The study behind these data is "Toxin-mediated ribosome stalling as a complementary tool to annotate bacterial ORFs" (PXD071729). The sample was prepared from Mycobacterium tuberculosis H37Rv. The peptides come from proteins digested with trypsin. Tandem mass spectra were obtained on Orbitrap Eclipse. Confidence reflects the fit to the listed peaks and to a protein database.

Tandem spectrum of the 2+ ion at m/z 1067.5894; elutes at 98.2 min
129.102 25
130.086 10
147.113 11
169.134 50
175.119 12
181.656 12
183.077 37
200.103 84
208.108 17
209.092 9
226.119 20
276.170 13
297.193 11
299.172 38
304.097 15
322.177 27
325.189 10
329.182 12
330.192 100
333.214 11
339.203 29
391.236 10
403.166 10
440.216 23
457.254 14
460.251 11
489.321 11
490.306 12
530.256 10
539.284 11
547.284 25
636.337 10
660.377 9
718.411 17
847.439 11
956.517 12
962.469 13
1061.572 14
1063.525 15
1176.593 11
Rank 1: QPIPVPAGVDVTIEGQSISVK
Match probability: 90%
Theoretical neutral mass: 2133.1681 Da | Precursor mass error: -1.8 ppm | Backbone bonds with an ion: 5 of 20 | Species: Mycobacterium tuberculosis | Precursor neutral mass: 2133.164 Da | Residues whose order the peaks leave open: Q1-P2, P4-E14, G15-I18, S19-V20
Fragment annotation: 147.113 = y(1), 333.214 = y(3), 718.411 = y(7), 226.119 = b(2), 339.203 = b(3), 129.102 = y(1)-18, 130.086 = y(1)-17, 208.108 = b(2)-18, 209.092 = b(2)-17, 322.177 = b(3)-17, 956.517 = b(10)-18, 325.189 = internal-VPAG, 329.182 = internal-QSI, 440.216 = internal-PAGVD, 539.284 = internal-PAGVDV
Probable co-eluting peptide: AQVMGDLDKLTGNMISNQAK [z=2] - 200.103 = b(2), 299.172 = b(3), 460.251 = y(4), 547.284 = y(5), 962.469 = y(9), 1063.525 = y(10)